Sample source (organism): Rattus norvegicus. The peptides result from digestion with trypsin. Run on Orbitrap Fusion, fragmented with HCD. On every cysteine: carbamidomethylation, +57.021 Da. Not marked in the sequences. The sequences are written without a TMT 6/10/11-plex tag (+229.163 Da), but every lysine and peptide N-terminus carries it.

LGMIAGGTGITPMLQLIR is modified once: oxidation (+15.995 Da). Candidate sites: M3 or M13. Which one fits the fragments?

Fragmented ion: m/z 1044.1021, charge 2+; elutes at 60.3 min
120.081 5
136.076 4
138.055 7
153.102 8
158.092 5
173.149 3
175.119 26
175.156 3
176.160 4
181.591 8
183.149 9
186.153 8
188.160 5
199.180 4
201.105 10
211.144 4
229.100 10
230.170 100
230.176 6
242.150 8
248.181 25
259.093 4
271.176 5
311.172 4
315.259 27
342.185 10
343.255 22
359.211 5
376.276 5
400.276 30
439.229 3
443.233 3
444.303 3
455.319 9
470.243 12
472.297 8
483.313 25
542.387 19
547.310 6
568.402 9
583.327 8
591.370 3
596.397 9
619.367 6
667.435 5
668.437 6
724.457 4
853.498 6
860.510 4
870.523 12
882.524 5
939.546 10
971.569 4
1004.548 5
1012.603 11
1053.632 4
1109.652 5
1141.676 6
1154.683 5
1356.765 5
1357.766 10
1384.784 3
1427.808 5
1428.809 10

Judged by b3+ at 547.310, y7+ at 870.523 and y10+ at 1141.676, the fit is to M3 and not to M13. The modification resides on M3; written in full, LGM(ox)IAGGTGITPMLQLIR.

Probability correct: 0.99
Matched peaks: intact tag 230.170 | b2+ 400.276 | a1+ 315.259 | y1+ 175.119 | b3-CH4SO+ 483.313 | b1+ 343.255 | y7+ 870.523 | internal PMLQ 470.243 | b9-CH4SO+ 939.546 | internal PML 342.185 | b4-CH4SO+ 596.397 | internal IAG 242.150 | internal PMLQL 583.327 | y10+ 1141.676 | b3+ 547.310 | y7-NH3+ 853.498 | y13+ 1356.765 | b8-CH4SO+ 882.524 | b5-CH4SO+ 667.435 | y14+ 1427.808 | y1-NH3+ 158.092 | y2-NH3+ 271.176 | y8+ 971.569 | b6-CH4SO+ 724.457 | internal ITPM 443.233